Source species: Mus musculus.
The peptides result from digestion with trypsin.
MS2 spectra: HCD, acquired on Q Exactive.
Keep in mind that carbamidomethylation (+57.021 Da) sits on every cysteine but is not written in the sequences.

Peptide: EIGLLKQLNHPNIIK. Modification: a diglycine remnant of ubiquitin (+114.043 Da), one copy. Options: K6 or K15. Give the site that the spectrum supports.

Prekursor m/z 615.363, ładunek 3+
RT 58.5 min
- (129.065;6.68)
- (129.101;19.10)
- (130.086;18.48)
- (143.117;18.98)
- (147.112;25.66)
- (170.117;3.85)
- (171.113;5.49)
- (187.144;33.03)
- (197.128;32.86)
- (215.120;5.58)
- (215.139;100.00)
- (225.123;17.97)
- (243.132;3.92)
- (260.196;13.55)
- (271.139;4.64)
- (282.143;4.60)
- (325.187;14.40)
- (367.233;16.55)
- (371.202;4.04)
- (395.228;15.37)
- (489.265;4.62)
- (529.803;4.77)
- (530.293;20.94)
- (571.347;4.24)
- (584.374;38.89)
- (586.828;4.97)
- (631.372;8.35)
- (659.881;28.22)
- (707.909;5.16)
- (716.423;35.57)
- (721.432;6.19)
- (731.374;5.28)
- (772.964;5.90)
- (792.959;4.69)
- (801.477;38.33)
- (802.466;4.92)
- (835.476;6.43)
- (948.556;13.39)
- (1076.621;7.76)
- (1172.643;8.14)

The site is K6, that is, EIGLLK[GG]QLNHPNIIK. Take y1 at 147.112, y3(2+) at 187.144 and y5 at 584.374: this evidence fits K6 and not K15.

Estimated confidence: 0.99
Annotation: 129.10 y1-H2O, 130.09 y1-NH3, 143.12 internal IG-CO, 147.11 y1, 171.11 internal IG, 187.14 y3(2+), 215.14 a2, 225.12 b2-H2O, 243.13 b2, 260.20 y2, 282.14 b3-H2O, 325.19 internal PNI, 371.20 internal K[GG]Q, 395.23 b4-H2O, 584.37 y5, 659.88 y10(2+), 707.91 y11-NH3(2+), 716.42 y11(2+), 721.43 y6, 772.96 y12(2+), 801.48 y13(2+), 835.48 y7, 948.56 y8, 1076.62 y9